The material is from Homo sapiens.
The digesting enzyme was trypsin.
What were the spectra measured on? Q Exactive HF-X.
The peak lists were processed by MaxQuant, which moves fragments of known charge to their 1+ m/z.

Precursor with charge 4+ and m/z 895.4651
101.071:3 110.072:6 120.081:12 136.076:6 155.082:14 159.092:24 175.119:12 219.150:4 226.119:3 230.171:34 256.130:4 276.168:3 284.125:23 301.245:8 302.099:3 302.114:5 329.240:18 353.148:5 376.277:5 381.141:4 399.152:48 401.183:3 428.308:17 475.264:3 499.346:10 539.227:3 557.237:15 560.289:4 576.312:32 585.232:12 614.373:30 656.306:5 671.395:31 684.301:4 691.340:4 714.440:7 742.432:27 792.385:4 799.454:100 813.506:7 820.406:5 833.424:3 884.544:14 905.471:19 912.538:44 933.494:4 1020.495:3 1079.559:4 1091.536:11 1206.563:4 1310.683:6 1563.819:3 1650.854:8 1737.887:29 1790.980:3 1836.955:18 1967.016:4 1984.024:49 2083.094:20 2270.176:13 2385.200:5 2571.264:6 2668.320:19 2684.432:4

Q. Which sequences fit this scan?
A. {"[TMT6plex]-VVADGAGLPGEDWVFVSSK[TMT6plex]DADLTDTAQTR": "confident"}

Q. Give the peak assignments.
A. b7 799.45; y16 1984.02; int PGED 399.15; b8 912.54; whole tag 230.17; y5 576.31; b5 671.40; b4 614.37; y14 1737.89; b6 742.43; imm(W) 159.09; int PGE 284.13; y17 2083.09; y8 905.47; y15 1836.96; b1 329.24; b2 428.31; a8 884.54; int PG 155.08; y1 175.12; imm(F) 120.08; int PGEDW 585.23; y10 1091.54; b3 499.35; y13 1650.85; a1 301.25; a6 714.44; b12 1310.68; int DW 302.11; int PGEDWV 684.30; y7 792.39; y11 1206.56; y6 691.34; int DWV 401.18; y9 1020.50; imm(Q) 101.07; y12 1563.82; int GED 302.10; y4 475.26; y2 276.17

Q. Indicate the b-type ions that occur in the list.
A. b1, b2, b3, b4, b5, b6, b7, b8 and b12.

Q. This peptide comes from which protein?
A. GDP-L-fucose synthase (GFUS, Q13630), residues 26 to 55.

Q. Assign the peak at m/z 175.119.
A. Peak at m/z 175.119, assigned y1: the last residue (R), charge 1+.

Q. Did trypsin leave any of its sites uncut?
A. 1 missed: after K19.